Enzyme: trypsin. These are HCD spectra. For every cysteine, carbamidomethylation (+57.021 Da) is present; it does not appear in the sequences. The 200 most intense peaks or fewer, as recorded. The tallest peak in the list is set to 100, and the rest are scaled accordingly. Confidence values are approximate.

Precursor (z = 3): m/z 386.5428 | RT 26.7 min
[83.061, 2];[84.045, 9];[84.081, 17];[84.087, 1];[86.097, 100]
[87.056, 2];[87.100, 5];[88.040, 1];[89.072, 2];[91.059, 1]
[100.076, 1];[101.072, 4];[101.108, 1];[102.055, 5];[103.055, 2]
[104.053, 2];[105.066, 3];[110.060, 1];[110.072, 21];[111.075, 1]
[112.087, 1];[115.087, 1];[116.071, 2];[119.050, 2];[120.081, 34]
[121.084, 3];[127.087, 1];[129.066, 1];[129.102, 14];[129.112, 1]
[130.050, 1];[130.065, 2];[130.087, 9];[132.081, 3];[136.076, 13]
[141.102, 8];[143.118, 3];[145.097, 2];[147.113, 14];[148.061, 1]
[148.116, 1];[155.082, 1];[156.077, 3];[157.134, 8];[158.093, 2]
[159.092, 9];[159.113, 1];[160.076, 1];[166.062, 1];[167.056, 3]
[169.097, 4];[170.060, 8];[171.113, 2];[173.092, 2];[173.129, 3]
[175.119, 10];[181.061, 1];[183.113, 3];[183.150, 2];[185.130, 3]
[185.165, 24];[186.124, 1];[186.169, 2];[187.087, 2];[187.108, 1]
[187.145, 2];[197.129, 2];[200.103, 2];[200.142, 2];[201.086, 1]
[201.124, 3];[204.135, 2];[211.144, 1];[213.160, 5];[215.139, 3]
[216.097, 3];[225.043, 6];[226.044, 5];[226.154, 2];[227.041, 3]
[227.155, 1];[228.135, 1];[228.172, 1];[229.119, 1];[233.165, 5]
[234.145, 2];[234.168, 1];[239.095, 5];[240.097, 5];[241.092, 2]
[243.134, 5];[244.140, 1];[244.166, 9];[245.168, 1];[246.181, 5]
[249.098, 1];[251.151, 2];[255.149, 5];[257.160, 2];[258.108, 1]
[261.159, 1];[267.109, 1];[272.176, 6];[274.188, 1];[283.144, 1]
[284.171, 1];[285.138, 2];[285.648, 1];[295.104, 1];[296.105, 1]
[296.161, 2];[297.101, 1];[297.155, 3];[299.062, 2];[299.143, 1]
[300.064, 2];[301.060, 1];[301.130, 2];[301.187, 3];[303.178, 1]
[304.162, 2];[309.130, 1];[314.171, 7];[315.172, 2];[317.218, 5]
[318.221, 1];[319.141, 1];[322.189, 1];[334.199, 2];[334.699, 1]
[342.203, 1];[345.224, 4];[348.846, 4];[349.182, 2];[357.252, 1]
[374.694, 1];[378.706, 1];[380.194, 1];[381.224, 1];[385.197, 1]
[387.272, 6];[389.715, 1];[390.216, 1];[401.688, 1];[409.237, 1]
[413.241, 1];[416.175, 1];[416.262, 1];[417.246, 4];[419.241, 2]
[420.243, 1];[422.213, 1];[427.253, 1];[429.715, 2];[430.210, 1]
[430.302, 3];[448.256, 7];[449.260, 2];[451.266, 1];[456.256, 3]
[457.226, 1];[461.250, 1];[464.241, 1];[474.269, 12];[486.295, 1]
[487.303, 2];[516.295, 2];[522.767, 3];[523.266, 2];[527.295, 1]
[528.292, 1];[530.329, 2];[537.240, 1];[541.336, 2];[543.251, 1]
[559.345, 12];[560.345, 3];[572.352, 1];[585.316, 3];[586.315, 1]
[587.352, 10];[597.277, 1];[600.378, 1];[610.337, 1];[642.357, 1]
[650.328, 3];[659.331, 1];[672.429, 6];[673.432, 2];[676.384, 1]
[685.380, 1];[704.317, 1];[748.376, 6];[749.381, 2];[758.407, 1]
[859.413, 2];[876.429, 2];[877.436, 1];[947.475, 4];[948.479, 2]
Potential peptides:
- LPAQYHFGPK - 0.99
Modified residues: none | Formula: C56H80N14O13 | Mass error: +3.1 ppm | Backbone bonds with an ion: 9 of 9
Assigned peaks: 84.045 = immonium Q-NH3, 84.081 = immonium K-NH3, 86.097 = immonium L/I, 87.100 = immonium L/I+i, 101.072 = immonium Q, 101.108 = immonium K, 110.072 = immonium H, 111.075 = immonium H+i, 120.081 = immonium F, 121.084 = immonium F+i, 129.102 = y1-H2O, 130.087 = y1-NH3, 136.076 = immonium Y, 147.113 = y1, 148.116 = y1+i, 183.150 = a2, 211.144 = b2, 226.154 = y2-H2O, 244.166 = y2, 245.168 = y2+i, 297.155 = internal-PAQ, 301.187 = y3, 348.846 = y9^3, 349.182 = y9^3+i, 374.694 = y6^2, 430.210 = y7-NH3^2, 448.256 = y4, 449.260 = y4+i, 522.767 = y9^2, 523.266 = y9^2+i, 585.316 = y5, 586.315 = y5+i, 597.277 = internal-PAQYH, 748.376 = y6, 749.381 = y6+i, 859.413 = y7-NH3, 876.429 = y7, 877.436 = y7+i, 947.475 = y8, 948.479 = y8+i